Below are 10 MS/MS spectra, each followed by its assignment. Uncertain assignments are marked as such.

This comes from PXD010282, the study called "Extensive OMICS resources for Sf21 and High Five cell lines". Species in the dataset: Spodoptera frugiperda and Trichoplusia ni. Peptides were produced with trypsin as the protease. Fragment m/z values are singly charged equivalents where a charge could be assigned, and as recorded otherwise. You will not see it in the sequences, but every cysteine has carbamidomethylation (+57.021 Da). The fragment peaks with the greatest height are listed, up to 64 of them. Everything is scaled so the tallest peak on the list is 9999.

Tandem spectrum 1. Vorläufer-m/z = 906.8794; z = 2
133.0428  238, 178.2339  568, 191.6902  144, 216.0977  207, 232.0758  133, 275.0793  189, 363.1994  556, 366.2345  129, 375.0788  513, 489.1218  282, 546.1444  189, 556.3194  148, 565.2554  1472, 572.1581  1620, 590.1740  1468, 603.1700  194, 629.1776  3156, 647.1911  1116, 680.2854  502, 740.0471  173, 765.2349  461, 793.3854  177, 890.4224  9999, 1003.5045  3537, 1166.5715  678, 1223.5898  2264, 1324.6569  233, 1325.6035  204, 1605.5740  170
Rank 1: CACN[Ammonia-loss]TGYLPIDSDTSR [0.75]; alternatively other [0.25]
Ion assignments: 890.4224: y8+ | 1003.5045: y9+ | 629.1776: b6-H2O+ | 1223.5898: y11+ | 572.1581: b5-H2O+ | 565.2554: y5+ | 590.1740: b5+ | 647.1911: b6+ | 1166.5715: y10+ | 363.1994: y3+ | 680.2854: y6+ | 489.1218: b4+ | 133.0428: a1+ | 232.0758: b2+

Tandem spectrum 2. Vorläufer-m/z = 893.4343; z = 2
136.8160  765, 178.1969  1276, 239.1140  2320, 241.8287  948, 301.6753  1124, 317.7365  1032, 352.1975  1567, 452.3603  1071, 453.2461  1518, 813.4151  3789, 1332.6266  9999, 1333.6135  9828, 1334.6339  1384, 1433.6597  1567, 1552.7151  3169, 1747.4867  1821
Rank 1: ITHTPTGTVVECQEGR picked at isotope +1 [0.60]; alternatively other [0.40]
Ion assignments: 1332.6266: y12+ | 1552.7151: y14-H2O+ | 239.1140: int TH | 352.1975: b3+ | 1433.6597: y13+ | 453.2461: b4+

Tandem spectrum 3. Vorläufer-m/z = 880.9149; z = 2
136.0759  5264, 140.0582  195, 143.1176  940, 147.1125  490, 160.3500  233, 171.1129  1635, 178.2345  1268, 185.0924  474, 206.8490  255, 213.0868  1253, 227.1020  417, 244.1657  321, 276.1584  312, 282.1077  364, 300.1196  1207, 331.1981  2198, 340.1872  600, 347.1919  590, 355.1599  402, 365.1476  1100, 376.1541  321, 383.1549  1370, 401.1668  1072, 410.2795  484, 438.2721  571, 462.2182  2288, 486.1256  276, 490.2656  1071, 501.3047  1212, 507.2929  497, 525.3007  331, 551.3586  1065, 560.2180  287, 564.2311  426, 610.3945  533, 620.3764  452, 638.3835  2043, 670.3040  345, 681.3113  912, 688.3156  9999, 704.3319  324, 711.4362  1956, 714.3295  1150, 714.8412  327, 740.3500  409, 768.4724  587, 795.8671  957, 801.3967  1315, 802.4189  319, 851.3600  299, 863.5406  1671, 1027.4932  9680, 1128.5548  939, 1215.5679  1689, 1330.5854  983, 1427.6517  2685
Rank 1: AVYPDSTPELPEN[Deamidated]AEK [0.99]
Molecular formula: C77H117N17O30; Matched intensity: 66%; Backbone bonds with an ion: 11 of 15
Ion assignments: 688.3156: y6+ | 1027.4932: y9+ | 136.0759: imm Y | 1427.6517: y13+ | 462.2182: y4+ | 1215.5679: y11+ | 171.1129: b2+ | 801.3967: y7+ | 213.0868: int PD | 300.1196: int PDS | 714.3295: y13++ | 401.1668: int PDST | 1330.5854: y12+ | 795.8671: y14++ | 143.1176: a2+ | 681.3113: int PELPEN[Deamidated] | 340.1872: int PEL | 347.1919: y3+ | 147.1125: y1+ | 185.0924: int PD-CO | 227.1020: int PE | 282.1077: int PDS-H2O | 670.3040: y6-H2O+ | 276.1584: y2+

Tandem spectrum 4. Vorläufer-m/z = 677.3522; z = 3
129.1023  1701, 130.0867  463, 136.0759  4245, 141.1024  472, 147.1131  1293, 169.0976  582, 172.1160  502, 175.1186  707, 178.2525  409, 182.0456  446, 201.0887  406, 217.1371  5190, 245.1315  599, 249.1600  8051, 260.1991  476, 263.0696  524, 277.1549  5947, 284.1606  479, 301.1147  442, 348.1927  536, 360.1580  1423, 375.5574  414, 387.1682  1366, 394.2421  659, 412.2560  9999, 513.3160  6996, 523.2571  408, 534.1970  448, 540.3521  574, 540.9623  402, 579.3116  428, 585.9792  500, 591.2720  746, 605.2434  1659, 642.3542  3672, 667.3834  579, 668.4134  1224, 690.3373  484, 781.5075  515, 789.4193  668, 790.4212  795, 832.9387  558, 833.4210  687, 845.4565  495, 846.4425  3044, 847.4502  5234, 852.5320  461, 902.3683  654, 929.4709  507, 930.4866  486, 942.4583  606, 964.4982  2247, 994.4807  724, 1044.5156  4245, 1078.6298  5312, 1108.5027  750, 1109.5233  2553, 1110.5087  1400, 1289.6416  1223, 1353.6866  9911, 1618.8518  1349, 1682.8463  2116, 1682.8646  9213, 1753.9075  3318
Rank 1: LYAPAW[Dioxidation]M[Oxidation]APEALQKPPAK [0.80]; alternatively other [0.20]
Ion assignments: 412.2560: y4+ | 1682.8646: y15+ | 249.1600: a2+ | 277.1549: b2+ | 1078.6298: y10+ | 136.0759: imm Y | 1753.9075: y16+ | 129.1023: y1-H2O+ | 605.2434: int PAW[Dioxidation]M[Oxidation]A | 387.1682: int PAW[Dioxidation] | 147.1131: y1+ | 668.4134: y6+ | 833.4210: y15-NH3++ | 169.0976: int AP | 667.3834: int PEALQK | 540.3521: y5+ | 832.9387: y15-H2O++ | 348.1927: b3+ | 141.1024: int AP-CO | 130.0867: y1-NH3+ | 852.5320: y8+ | 201.0887: int EA

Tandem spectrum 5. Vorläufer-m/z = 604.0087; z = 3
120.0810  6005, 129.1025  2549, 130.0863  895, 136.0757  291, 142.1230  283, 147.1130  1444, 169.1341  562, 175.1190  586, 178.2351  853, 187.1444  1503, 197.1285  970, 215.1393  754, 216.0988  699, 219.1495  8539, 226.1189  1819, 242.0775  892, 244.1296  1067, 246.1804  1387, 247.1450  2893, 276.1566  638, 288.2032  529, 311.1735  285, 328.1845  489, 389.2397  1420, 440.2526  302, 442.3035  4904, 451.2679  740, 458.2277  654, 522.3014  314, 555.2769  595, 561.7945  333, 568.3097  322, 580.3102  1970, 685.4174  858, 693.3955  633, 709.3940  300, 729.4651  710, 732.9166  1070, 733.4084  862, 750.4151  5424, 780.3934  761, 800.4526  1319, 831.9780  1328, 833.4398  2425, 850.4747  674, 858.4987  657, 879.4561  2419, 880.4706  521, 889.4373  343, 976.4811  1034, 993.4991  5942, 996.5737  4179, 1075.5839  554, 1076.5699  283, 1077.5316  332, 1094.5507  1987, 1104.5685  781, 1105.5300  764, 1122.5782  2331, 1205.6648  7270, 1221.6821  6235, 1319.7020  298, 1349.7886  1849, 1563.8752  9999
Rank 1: FVVDKPQPVDKDPVVK [0.99]
Molecular formula: C84H136N20O24; Matched intensity: 56%; Backbone bonds with an ion: 11 of 15; Cleavage: one end was not made by the enzyme
Ion assignments: 1563.8752: y14+ | 219.1495: a2+ | 1221.6821: y11+ | 120.0810: imm F | 442.3035: y4+ | 996.5737: y9+ | 247.1450: b2+ | 129.1025: y1-H2O+ | 1349.7886: y12+ | 226.1189: int PQ | 147.1130: y1+ | 246.1804: y2+ | 831.9780: y15++ | 800.4526: y7+ | 732.9166: y13++ | 244.1296: int DK | 197.1285: int PV | 130.0863: y1-NH3+ | 685.4174: y6+ | 451.2679: int KPQP | 458.2277: int VDKD | 555.2769: int PVDKD | 169.1341: int PV-CO | 440.2526: int VDKP

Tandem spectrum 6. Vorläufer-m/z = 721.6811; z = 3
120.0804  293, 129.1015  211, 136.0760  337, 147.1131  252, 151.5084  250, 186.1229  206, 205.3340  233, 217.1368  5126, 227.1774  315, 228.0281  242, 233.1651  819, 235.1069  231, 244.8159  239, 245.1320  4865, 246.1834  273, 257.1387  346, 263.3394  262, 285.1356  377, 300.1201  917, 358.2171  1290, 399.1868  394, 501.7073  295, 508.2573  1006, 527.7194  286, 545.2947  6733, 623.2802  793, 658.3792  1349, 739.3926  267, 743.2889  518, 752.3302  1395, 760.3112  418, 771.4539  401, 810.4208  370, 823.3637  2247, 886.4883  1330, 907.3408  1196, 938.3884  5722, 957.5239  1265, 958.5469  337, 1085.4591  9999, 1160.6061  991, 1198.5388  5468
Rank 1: QFHMTDM[Oxidation]LNAADIIPSDVK picked at isotope +1 [0.95]
Molecular formula: C93H148N24O31S2; Matched intensity: 26%; Backbone bonds with an ion: 9 of 18
Ion assignments: 545.2947: y5+ | 658.3792: y6+ | 886.4883: y8+ | 957.5239: y9+ | 907.3408: b7+ | 300.1201: int PSD | 743.2889: b6-NH3+ | 760.3112: b6+ | 771.4539: y7+ | 399.1868: int PSDV | 501.7073: b8-H2O++ | 120.0804: imm F | 246.1834: y2+ | 147.1131: y1+ | 129.1015: y1-H2O+

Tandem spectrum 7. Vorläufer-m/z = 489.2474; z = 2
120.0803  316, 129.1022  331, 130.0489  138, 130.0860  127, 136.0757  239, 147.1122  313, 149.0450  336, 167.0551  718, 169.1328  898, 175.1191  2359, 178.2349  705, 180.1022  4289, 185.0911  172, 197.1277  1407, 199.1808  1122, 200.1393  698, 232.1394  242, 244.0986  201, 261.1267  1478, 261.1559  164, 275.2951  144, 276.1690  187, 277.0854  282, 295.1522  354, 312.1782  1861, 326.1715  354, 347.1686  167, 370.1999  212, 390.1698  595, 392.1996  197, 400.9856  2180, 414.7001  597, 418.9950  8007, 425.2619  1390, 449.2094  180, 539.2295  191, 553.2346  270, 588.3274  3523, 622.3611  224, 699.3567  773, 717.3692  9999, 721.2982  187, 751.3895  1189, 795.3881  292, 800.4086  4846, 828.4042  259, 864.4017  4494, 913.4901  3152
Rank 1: LM[Oxidation]EYIHR [0.99]
Molecular formula: C43H68N12O12S; Matched intensity: 55%; Backbone bonds with an ion: 6 of 6; Cleavage: one end was not made by the enzyme
Ion assignments: 717.3692: y5+ | 800.4086: y6-CH4SO+ | 864.4017: y6+ | 588.3274: y4+ | 175.1191: y1+ | 312.1782: y2+ | 261.1267: b2+ | 197.1277: b2-CH4SO+ | 425.2619: y3+ | 699.3567: y5-H2O+ | 390.1698: b3+ | 326.1715: b3-CH4SO+ | 295.1522: y2-NH3+ | 277.0854: int M[Oxidation]E | 553.2346: b4+ | 136.0757: imm Y

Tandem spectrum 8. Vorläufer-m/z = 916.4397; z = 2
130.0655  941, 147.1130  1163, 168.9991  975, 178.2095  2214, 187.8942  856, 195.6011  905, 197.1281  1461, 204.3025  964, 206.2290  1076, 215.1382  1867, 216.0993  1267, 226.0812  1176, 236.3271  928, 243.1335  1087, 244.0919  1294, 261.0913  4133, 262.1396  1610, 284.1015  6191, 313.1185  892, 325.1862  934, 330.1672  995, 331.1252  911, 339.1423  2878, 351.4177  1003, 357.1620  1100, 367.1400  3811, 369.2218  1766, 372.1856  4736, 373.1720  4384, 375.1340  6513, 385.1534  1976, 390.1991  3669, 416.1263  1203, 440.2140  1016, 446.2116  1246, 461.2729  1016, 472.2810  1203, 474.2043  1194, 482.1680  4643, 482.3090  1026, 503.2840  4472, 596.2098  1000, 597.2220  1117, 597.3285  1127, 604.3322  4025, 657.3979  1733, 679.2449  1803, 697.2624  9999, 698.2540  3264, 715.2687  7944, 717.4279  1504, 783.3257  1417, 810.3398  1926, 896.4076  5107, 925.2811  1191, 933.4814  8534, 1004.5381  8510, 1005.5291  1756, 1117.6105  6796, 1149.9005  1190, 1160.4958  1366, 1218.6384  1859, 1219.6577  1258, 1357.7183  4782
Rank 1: WN[Ammonia-loss]TDNTLATDITIQDK [0.70]; alternatively other [0.30]
Ion assignments: 697.2624: b6-H2O+ | 933.4814: y8+ | 1004.5381: y9+ | 715.2687: b6+ | 1117.6105: y10+ | 284.1015: b2+ | 372.1856: y3-H2O+ | 482.1680: b4-H2O+ | 503.2840: y4+ | 373.1720: y3-NH3+ | 604.3322: y5+ | 367.1400: b3-H2O+ | 390.1991: y3+ | 385.1534: b3+ | 810.3398: b7-H2O+ | 215.1382: int TL | 262.1396: y2+ | 197.1281: int TL-H2O | 244.0919: int QD | 216.0993: int NT | 147.1130: y1+ | 357.1620: a3+ | 596.2098: b5-H2O+ | 330.1672: int TDI | 331.1252: int TDN

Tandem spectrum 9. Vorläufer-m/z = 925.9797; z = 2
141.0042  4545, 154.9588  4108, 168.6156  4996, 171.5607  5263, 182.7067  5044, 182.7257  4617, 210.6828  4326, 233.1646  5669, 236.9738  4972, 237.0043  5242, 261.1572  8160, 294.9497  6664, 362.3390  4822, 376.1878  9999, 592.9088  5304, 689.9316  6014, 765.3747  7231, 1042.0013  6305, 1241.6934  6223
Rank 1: not identified

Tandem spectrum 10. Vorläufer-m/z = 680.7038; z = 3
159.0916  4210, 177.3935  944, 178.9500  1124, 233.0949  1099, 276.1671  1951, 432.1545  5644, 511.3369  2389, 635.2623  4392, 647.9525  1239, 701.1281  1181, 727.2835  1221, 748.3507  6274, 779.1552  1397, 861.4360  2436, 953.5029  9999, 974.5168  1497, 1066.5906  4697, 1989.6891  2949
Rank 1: RLAAVPTDELLLLDEDTR [0.90]
Molecular formula: C88H150N24O31; Matched intensity: 62%; Backbone bonds with an ion: 7 of 17; Cleavage: one end was not made by the enzyme
Ion assignments: 953.5029: b9+ | 748.3507: y6+ | 1066.5906: b10+ | 635.2623: y5+ | 861.4360: y7+ | 511.3369: b5+ | 276.1671: y2+ | 974.5168: y8+